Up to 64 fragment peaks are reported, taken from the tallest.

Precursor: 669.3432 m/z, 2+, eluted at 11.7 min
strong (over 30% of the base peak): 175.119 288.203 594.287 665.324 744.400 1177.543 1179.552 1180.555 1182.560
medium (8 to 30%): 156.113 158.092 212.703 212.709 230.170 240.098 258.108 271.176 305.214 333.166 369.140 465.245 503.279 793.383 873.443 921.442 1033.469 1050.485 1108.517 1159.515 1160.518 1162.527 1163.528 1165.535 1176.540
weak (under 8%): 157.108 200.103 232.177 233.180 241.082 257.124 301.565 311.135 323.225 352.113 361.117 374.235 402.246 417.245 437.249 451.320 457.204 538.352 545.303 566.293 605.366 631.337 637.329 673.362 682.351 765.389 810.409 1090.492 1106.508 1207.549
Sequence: (+304.21)-C(+57.02)EAQQELR (0.99)
Modified residues: a TMTpro tag on the N-terminus and carbamidomethylation on C1; Chemical formula: C48[13C]7H93N15[15N]2O19S; Share of listed intensity explained: 48%; Bonds covered: 7 of 7; Protein's organism: Rattus norvegicus; Precursor neutral mass: 1336.672 Da; Residues the ladder does not order: none
Peak annotations:
y(1)-H2O	157.108
y(1)-NH3	158.092
y(1)	175.119
int. AQ	200.103
int. QE-H2O	240.098
int. QQ	257.124
int. QE	258.108
y(2)-NH3	271.176
y(2)	288.203
intact tag	305.214
y(3)	417.245
a(1)	437.249
int. EAQQ	457.204
b(1)	465.245
y(4)	545.303
a(2)	566.293
b(2)	594.287
a(3)	637.329
b(3)	665.324
y(5)	673.362
y(6)	744.400
a(4)	765.389
b(4)	793.383
y(7)	873.443
b(5)	921.442
b(6)	1050.485

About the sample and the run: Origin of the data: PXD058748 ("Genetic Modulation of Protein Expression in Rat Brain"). The sample under study is from Rattus norvegicus. Conditions of this sample: material: whole brain. Digested with trypsin. Mass spectrometer Orbitrap Fusion, fragmentation HCD.